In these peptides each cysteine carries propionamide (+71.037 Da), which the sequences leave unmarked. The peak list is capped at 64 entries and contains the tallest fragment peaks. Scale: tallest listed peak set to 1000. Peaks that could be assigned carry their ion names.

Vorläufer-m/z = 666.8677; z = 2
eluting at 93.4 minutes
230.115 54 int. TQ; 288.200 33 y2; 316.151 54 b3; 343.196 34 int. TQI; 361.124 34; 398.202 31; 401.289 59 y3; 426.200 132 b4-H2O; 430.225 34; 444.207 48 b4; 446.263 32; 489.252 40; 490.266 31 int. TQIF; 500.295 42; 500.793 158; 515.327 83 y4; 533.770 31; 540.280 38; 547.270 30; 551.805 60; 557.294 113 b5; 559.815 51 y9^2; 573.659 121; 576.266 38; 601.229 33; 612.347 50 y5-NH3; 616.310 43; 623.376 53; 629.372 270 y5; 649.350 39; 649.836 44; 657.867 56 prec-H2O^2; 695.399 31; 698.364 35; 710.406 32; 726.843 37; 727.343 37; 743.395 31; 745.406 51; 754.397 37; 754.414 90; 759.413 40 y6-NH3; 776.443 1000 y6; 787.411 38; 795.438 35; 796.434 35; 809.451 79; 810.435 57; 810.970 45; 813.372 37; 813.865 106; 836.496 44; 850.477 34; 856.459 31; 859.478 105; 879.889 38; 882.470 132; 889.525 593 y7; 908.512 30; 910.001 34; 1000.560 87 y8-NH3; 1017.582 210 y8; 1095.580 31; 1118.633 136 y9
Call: DVTQIFNNILR
Match probability: 99%
PTMs: none; Elemental formula: C59H97N17O18; Calculated monoisotopic mass: 1331.7197 Da; Intensity explained: 59%; Backbone bonds with an ion: 8 of 10; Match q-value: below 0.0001; From protein: Calcium-binding protein 39-like (CAB39L, Q9H9S4); Species: Homo sapiens

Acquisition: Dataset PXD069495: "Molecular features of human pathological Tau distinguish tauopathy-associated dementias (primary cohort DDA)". Species: Homo sapiens. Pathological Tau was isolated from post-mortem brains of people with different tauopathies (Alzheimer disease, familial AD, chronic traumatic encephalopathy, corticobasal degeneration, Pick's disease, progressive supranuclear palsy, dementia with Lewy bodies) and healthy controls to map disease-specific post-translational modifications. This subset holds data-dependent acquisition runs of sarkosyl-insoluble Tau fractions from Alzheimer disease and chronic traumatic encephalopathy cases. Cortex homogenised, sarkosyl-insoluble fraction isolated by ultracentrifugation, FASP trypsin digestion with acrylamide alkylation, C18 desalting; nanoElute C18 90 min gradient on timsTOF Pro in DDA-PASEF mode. The peptides come from proteins digested with trypsin. Source instrument: timsTOF Pro.